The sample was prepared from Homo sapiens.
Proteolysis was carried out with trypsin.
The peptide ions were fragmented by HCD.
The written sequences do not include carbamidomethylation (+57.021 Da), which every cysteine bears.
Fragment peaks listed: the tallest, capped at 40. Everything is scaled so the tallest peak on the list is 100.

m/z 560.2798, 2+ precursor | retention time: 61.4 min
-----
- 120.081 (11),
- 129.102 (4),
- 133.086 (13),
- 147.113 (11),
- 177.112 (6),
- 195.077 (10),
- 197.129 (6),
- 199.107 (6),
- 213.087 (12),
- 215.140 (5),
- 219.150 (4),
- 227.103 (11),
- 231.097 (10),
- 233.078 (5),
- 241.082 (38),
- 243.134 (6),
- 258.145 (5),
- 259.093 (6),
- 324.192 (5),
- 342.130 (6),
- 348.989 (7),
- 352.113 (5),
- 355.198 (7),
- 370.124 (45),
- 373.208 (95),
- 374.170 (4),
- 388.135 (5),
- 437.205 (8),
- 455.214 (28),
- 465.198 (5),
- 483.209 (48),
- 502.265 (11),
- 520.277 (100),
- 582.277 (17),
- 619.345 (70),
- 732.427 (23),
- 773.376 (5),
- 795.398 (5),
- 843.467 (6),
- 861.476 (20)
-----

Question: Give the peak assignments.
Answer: y1 +K 147.113, y3 +PE 373.208, y4 +F 520.277, y5 +V 619.345, y6 +I 732.427, y7 +E 861.476, b2 +EE 259.093, b3 +E 388.135, y1-H2O 129.102, y2-H2O 258.145, y3-H2O 355.198, y4-H2O 502.265, y7-H2O 843.467, b2-H2O 241.082, b3-H2O 370.124, b4-H2O 483.209, b5-H2O 582.277, a2 231.097, internal PE-CO 199.107, internal EI-CO 215.140, internal PE 227.103, internal EI 243.134, internal FPE 374.170, imm(F) 120.081

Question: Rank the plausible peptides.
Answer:
- EEEIVFPEK, 0.99

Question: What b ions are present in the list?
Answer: b2 and b3.

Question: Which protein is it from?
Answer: A disintegrin and metalloproteinase with thrombospondin motifs 4 (ADAMTS4, O75173), residues 58 to 66.

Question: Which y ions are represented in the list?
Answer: y1, y3, y4, y5, y6 and y7.

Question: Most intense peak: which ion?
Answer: For m/z 520.277, the assignment is y4: the last 4 residues (FPEK), charge 1+.